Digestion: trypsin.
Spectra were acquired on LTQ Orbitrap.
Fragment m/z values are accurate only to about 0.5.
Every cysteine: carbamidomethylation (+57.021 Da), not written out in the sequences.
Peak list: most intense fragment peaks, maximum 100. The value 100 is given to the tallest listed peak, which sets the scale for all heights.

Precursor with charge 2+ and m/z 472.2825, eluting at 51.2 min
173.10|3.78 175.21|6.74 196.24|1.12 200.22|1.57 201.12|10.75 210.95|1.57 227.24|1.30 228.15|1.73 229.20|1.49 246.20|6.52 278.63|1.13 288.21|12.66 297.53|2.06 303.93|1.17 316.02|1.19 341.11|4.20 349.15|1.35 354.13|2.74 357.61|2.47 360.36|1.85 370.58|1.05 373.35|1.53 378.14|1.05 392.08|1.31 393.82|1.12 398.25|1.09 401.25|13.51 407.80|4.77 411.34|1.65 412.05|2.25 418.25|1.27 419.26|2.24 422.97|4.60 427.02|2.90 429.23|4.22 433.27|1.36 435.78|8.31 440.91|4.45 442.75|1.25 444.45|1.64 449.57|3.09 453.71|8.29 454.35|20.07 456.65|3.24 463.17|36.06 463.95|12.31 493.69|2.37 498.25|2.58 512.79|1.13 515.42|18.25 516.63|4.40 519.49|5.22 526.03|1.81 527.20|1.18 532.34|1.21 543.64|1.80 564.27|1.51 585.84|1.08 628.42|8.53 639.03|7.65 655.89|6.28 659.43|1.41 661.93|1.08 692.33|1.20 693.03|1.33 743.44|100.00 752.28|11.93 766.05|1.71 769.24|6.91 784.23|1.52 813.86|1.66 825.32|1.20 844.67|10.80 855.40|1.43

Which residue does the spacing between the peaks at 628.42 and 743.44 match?
The gap is 115.02, which matches aspartate (D), residue mass 115.03.

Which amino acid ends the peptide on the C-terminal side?
Arginine, R.

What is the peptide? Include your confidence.
VTDLNLIR
Match probability: 0.99

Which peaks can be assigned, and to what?
y1 175.21, y2 288.21, y3 401.25, y4 515.42, y5 628.42, y6 743.44, y7 844.67, y7^2 422.97, b2 201.12, b4 429.23, y4-NH3 498.25, a2 173.10, precursor-H2O^2 463.17

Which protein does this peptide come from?
Chorion peroxidase (Pxt, A0A8X6NP66), residues 128 to 135.

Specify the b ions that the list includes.
b2 and b4.